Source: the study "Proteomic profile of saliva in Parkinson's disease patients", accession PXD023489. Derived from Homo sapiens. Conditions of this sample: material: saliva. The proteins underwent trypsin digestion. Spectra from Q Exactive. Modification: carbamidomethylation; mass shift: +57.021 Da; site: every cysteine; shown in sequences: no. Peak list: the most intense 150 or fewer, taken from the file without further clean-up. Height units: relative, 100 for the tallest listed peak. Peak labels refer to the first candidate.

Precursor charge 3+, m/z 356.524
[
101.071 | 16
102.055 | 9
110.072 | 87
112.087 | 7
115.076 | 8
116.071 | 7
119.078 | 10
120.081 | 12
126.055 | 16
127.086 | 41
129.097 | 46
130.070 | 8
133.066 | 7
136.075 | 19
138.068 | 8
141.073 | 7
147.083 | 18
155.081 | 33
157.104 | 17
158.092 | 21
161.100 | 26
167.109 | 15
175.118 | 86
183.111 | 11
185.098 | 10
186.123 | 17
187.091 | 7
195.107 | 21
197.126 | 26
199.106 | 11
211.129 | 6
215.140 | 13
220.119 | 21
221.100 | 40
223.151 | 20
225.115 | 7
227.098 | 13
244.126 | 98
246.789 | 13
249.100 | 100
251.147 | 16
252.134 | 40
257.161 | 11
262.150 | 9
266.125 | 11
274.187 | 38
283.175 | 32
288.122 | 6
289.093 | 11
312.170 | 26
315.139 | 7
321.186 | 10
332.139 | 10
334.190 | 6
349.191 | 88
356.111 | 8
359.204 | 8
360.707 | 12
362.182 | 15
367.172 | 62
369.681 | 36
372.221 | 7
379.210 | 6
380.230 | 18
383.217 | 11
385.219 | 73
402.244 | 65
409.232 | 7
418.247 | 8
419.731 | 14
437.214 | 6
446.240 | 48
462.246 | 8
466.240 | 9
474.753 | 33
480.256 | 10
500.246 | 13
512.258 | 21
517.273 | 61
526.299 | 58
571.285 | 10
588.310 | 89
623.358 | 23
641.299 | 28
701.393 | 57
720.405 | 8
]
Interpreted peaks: y1 +R at 175.12, y2 +V at 274.19, y3 +Q at 402.24, y4 +D at 517.27, y5 +A at 588.31, y6 +I at 701.39, y7++ +H at 419.73, b3 +TQH at 367.17, b4 +I at 480.26, y1-NH3 at 158.09, y2-NH3 at 257.16, y3-NH3 at 385.22, y4-NH3 at 500.25, y5-NH3 at 571.29, y8-H2O++ at 474.75, b4-H2O at 462.25, int. QHI at 379.21, int. HIAD at 437.21, imm Q at 101.07, imm H at 110.07, imm R-NH3 at 112.09
Proposed peptide: TQHIADQVR
Est. probability: 0.99
Formula: C44H74N16O15 | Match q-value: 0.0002 | Protein match: Cystatin-B (CSTB, P04080) | Location: 16-24 | Cleavage: one end was not made by the enzyme